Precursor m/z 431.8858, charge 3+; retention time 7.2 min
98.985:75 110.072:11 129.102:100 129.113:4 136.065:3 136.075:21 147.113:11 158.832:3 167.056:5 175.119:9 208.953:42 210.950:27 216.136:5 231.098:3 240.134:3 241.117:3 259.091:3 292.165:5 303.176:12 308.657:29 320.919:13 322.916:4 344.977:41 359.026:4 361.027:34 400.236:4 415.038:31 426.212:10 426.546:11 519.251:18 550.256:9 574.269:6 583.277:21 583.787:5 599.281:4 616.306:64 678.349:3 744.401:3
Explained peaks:
y1	175.119
y2	303.176
y4	519.251
y5	616.306
y5^2	308.657
y6	744.401
y9^2	583.277
b4	550.256
b5	678.349
y5-17	599.281
y9-18^2	574.269
b2-18	240.134
b2-17	241.117
p-17^3	426.212
imm(R)	129.113
imm(Y)	136.075
p-17^3 isotope	426.546
Putative IDs:
1) KEEYKPSEQR (prob. 99%)
Modified residues: none
Elemental formula: C55H88N16O20
Calculated monoisotopic mass: 1292.6361 Da
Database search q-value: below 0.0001
From protein: Large ribosomal subunit protein eL6 (A0A7M7QWL5)
Location: 219-228
Protein's organism: Nasonia vitripennis
Neutral mass: 1292.636 Da

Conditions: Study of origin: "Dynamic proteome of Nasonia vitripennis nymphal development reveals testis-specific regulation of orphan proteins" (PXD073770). The material is from Nasonia vitripennis. Digestion enzyme: trypsin. Instrument for these spectra: Q Exactive HF.